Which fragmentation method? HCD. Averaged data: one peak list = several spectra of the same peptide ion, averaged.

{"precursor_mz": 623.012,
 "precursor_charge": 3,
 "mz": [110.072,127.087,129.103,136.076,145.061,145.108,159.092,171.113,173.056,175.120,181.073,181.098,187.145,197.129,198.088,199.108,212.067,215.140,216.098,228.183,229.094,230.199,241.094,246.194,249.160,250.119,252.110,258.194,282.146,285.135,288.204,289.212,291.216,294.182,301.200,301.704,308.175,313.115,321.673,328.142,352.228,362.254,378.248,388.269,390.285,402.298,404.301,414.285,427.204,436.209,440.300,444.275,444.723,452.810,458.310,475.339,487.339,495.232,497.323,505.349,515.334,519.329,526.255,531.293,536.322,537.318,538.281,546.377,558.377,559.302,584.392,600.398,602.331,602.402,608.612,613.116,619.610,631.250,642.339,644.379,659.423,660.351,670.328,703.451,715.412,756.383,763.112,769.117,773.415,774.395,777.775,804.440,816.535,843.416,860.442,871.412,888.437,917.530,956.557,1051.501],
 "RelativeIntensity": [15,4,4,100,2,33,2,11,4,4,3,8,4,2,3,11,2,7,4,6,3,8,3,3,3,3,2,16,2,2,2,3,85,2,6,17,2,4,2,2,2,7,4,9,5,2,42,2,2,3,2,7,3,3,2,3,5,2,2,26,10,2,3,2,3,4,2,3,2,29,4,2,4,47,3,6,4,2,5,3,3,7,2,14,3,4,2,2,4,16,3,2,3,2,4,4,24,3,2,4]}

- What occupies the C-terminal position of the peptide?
  K = lysine.

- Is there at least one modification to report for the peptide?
  The answer is yes: an iTRAQ 4-plex tag on the N-terminus and an iTRAQ 4-plex tag on K13.

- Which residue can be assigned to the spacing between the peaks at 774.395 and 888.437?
  That is a gap of 114.042, so it matches asparagine (N) (residue mass 114.043).

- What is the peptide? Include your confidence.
  #1 [+144.1021]-IWDTNNYLTPTLK[+144.1021] - confident, 99%

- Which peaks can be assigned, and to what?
  136.076 is immonium Y, 145.108 is cleaved tag, 159.092 is immonium W, 171.113 is internal TP-CO, 181.098 is internal TP-H2O, 187.145 is internal LT-CO, 197.129 is internal LT-H2O, 198.088 is internal TN-H2O, 199.108 is internal TP, 215.140 is internal LT, 216.098 is internal TN, 229.094 is internal NN, 230.199 is a1, 258.194 is b1, 291.216 is y1, 301.704 is y4²⁺, 352.228 is y5²⁺, 404.301 is y2, 444.275 is b2, 487.339 is y3-H2O, 505.349 is y3, 559.302 is b3, 584.392 is y4-H2O, 602.402 is y4, 642.339 is b4-H2O, 660.351 is b4, 703.451 is y5, 756.383 is b5-H2O, 774.395 is b5, 816.535 is y6, 860.442 is a6, 871.412 is b6-NH3, 888.437 is b6, 1051.501 is b7

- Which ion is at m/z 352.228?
  m/z 352.228 is labelled y5²⁺, which refers to the last 5 residues (TPTLK), charge 2+.

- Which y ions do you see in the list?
  y1, y2, y3, y4, y5 and y6.

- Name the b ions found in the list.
  b1, b2, b3, b4, b5, b6 and b7.